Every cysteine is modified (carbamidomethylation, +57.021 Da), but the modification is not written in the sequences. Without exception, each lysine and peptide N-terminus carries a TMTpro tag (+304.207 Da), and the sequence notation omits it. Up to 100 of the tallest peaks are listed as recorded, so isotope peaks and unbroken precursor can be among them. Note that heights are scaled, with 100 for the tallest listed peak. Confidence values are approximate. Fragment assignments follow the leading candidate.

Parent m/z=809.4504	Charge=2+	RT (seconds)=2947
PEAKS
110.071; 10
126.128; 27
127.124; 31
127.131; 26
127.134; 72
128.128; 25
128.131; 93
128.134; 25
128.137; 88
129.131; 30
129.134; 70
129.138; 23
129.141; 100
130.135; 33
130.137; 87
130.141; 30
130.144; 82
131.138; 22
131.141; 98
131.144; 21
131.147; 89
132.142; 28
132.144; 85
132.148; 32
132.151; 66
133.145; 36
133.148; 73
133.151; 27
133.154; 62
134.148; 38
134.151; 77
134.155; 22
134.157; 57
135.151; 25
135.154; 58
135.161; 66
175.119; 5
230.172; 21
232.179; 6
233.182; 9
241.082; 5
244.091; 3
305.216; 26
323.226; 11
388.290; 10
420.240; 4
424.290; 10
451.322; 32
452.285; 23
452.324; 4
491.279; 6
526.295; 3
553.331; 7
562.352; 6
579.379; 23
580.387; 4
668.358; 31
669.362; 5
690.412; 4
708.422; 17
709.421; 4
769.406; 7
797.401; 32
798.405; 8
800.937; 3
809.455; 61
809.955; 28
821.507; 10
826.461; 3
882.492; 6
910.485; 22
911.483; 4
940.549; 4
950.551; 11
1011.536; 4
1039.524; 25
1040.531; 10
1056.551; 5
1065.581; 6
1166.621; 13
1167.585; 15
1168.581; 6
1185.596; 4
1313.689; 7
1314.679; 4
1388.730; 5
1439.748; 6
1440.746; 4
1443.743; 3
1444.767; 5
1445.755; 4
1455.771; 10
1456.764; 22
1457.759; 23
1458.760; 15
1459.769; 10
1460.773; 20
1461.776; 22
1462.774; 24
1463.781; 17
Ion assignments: y1 451.322 | y2 579.379 | y3 708.422 | y4 821.507 | y5 950.551 | y6 1065.581 | y7 1166.621 | b1 452.285 | b2 553.331 | b3 668.358 | b4 797.401 | b5 910.485 | b6 1039.524 | b7 1167.585 | y2-NH3 562.352 | y3-H2O 690.412 | a1 424.290 | a4 769.406 | a5 882.492 | a6 1011.536 | parent-NH3++ 800.937 | parent++ 809.455 | tag ion 305.216 | reporter ion 126.128 | reporter ion 127.124 | reporter ion 127.131 | reporter ion 127.134 | reporter ion 128.128 | reporter ion 128.131 | reporter ion 128.134 | reporter ion 128.137 | reporter ion 129.131 | reporter ion 129.134 | reporter ion 129.138 | reporter ion 129.141 | reporter ion 130.135 | reporter ion 130.137 | reporter ion 130.141 | reporter ion 130.144 | reporter ion 131.138 | reporter ion 131.141 | reporter ion 131.144 | reporter ion 131.147 | reporter ion 132.142 | reporter ion 132.144 | reporter ion 132.148 | reporter ion 132.151 | reporter ion 133.145 | reporter ion 133.148 | reporter ion 133.151 | reporter ion 133.154 | reporter ion 134.148 | reporter ion 134.151 | reporter ion 134.155 | reporter ion 134.157 | reporter ion 135.151 | reporter ion 135.154 | reporter ion 135.161 | y1 isotope 452.324 | y2 isotope 580.387 | b3 isotope 669.362 | y3 isotope 709.421 | b4 isotope 798.405 | parent++ isotope 809.955 | b5 isotope 911.483 | b6 isotope 1040.531 | b7 isotope 1168.581
Candidates:
#1 FTDELEQK: 0.99
PTMs: only the fixed ones | Molecular formula: C60[13C]14H118N12[15N]4O23 | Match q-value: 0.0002 | From protein: tRNA selenocysteine 1-associated protein 1 (TRNAU1AP, Q9NX07) | Organism: Homo sapiens | Residues whose order the peaks leave open: none

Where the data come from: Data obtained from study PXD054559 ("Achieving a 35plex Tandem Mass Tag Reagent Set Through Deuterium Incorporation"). Sample species: Homo sapiens. Sample conditions: material: cells. Enzyme: trypsin. Precursor fragmentation: HCD.